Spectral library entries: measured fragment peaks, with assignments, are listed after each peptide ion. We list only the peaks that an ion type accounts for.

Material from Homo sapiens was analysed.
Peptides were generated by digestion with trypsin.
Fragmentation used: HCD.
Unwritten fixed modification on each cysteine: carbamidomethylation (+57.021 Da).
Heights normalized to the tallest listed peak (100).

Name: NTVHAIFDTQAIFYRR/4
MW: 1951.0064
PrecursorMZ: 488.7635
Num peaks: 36
110.072 13 imm(H)
120.082 60 imm(F)
175.120 12 y1
188.104 18 a2
216.100 15 b2
237.136 17 internal VH
263.104 15 internal FD
321.182 7 y4++
377.724 11 y5++
413.243 57 y6++
434.221 8 b4-H2O
439.566 9 y10+++
468.760 15 y7-NH3++
477.273 49 y7++
484.260 25 precursor-H2O++++
484.509 38 precursor-NH3++++
484.758 31 precursor-NH3++++ iso1
505.254 11 b5-H2O
506.240 12 b5-NH3
523.266 14 b5
527.797 100 y8++
546.628 36 y13+++
546.961 46 y13+++ iso1
576.306 14 y9-H2O++
579.650 23 y14+++
579.984 32 y14+++ iso1
585.311 98 y9++
613.333 18 y15+++
613.668 25 y15+++ iso1
619.328 10 b6-NH3
636.352 13 b6
649.841 13 y10-H2O++
650.339 15 y10-NH3++
658.846 98 y10++
715.388 20 y11++
750.907 41 y12++
Assignment confidence: almost certain

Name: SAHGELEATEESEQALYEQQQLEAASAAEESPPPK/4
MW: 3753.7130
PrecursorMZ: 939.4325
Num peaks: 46
199.070 4 internal ES-H2O
201.085 5 internal EA
217.082 5 internal ES
243.132 4 internal EL
244.165 6 y2
257.124 5 internal QQ
259.092 5 internal EE
293.112 4 internal YE
296.135 4 b3
341.217 30 y3
345.139 5 internal SEQ
420.258 5 y4-H2O
421.172 4 internal YEQ
438.269 100 y4
504.222 5 b10-H2O++
525.305 23 y5
595.282 4 b6
621.265 5 b12++
654.345 15 y6
676.791 4 b13-H2O++
685.789 6 b13++
724.319 11 b7
740.805 5 b14-H2O++
749.811 24 b14++
750.317 25 b14++ iso1
776.336 22 b15-H2O++
783.384 28 y7
785.336 58 b15++
795.359 19 b8
818.401 4 y16-NH3++
833.369 5 b16-NH3++
841.872 19 b16++
854.422 68 y8
896.408 5 b9
925.462 31 y9
987.937 6 b18++
1007.451 5 b10-H2O
1012.490 55 y10
1025.458 12 b10
1083.525 27 y11
1171.024 4 b21-H2O++
1241.534 7 b12
1283.609 25 y13
1370.569 6 b13
1396.701 5 y14
1682.750 5 b16
Assignment confidence: almost certain

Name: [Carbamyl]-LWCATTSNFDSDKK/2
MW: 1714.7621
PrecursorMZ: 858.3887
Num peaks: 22
120.081 3 imm(F)
129.102 27 a1
133.042 4 imm(C(cam))
147.112 5 y1
157.097 10 b1
159.092 100 imm(W)
204.079 4 internal CA-CO
232.074 4 internal CA
275.208 14 y2
315.111 3 internal CAT-H2O
319.121 3 internal WC-CO
333.125 3 internal CAT
343.176 16 b2
347.116 6 internal WC
477.267 14 y4
592.293 3 y5
771.840 3 y13-NH3++
940.433 15 y8
1041.486 18 y9
1142.534 25 y10
1213.567 29 y11
1373.599 16 y12
Assignment confidence: almost certain

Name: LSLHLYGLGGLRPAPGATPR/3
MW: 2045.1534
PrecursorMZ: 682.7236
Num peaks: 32
110.071 19 imm(H)
136.075 1 imm(Y)
173.128 3 a2
175.118 2 y1
201.123 6 b2
223.155 9 internal LH-CO
251.149 17 internal LH
255.144 6 y2-NH3
296.197 2 b3-H2O
327.166 1 internal PGAT
338.181 4 internal SLH
364.233 2 internal LHL
423.269 14 a4
451.265 25 b4
536.353 7 a5
546.334 3 b5-H2O
564.349 16 b5
575.327 9 y12++
578.323 41 y17+++
598.331 2 y6
616.020 14 y18+++
631.865 3 y13++
660.380 42 y14++
676.719 9 precursor-H2O+++
699.411 2 a6
727.416 3 b6
741.909 100 y15++
766.415 13 y8
798.451 88 y16++
866.980 37 y17++
923.518 3 y18++
967.046 2 y19++
Assignment confidence: almost certain